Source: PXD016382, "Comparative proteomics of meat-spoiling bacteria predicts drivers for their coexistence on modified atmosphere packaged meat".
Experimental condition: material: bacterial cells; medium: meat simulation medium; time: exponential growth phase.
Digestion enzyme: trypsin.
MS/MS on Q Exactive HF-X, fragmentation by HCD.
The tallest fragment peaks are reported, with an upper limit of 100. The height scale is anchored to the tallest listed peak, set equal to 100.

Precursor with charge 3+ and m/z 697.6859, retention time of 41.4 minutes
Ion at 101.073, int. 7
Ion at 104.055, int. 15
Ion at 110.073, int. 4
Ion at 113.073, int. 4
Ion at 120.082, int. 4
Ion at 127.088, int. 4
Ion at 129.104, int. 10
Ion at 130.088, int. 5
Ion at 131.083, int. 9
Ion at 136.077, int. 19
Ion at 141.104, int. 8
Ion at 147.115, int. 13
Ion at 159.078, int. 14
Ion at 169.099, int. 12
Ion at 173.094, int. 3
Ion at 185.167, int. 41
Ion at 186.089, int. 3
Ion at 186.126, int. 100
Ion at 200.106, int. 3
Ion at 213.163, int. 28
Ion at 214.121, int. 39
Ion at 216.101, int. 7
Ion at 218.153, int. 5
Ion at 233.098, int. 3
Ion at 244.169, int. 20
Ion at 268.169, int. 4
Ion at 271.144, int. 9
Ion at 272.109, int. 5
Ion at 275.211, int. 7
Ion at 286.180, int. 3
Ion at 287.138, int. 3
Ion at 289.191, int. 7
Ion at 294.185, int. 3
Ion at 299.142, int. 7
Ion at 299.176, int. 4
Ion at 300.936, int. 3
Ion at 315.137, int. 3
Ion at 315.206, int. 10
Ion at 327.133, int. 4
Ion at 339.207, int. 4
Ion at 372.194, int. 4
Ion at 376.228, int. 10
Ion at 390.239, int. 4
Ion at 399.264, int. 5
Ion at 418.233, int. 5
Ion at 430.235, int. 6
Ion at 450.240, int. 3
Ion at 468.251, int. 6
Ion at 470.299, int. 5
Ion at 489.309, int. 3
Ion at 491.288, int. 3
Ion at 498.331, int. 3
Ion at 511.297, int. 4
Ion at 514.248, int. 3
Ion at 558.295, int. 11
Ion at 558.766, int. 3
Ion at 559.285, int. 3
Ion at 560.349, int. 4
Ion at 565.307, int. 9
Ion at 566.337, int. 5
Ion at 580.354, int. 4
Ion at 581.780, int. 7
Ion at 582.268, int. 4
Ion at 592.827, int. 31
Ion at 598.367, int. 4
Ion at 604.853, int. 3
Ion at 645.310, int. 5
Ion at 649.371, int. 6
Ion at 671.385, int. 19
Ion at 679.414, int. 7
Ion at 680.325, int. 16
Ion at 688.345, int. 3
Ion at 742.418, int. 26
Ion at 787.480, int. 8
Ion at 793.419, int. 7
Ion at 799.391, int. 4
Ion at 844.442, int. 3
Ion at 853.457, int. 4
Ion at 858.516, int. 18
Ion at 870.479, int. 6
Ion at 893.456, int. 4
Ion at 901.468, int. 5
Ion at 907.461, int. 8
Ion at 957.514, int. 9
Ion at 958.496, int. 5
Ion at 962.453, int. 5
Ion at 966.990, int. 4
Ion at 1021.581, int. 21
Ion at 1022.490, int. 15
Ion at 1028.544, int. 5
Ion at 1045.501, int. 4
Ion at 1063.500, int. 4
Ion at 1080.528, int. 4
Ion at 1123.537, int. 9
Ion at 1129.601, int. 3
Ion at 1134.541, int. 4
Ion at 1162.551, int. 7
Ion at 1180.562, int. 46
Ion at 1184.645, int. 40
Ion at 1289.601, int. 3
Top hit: GTMTTVHAYTASQALQDAPK
Confidence in the match: confident
Modified residues: none
Elemental formula: C89H143N25O31S
Share of listed intensity explained: 28%
Precursor neutral mass: 2090.036 Da
Stretches of unproven order: G1-T2, T4-A8
Peak labels: 101.073 is imm. Q | 104.055 is imm. M | 110.073 is imm. H | 129.104 is y1-H2O | 130.088 is y1-NH3 | 131.083 is a2 | 136.077 is imm. Y | 147.115 is y1 | 159.078 is b2 | 244.169 is y2 | 272.109 is b3-H2O | 287.138 is ASQ internal | 315.206 is y3 | 430.235 is y4 | 558.295 is y5 | 558.766 is b11-H2O(2+) | 565.307 is y11(2+) | 671.385 is y6 | 742.418 is y7 | 799.391 is b8 | 853.457 is y8-NH3 | 870.479 is y8 | 901.468 is y17(2+) | 957.514 is y9 | 962.453 is b9 | 966.990 is y18(2+) | 1028.544 is y10 | 1063.500 is b10 | 1129.601 is y11 | 1134.541 is b11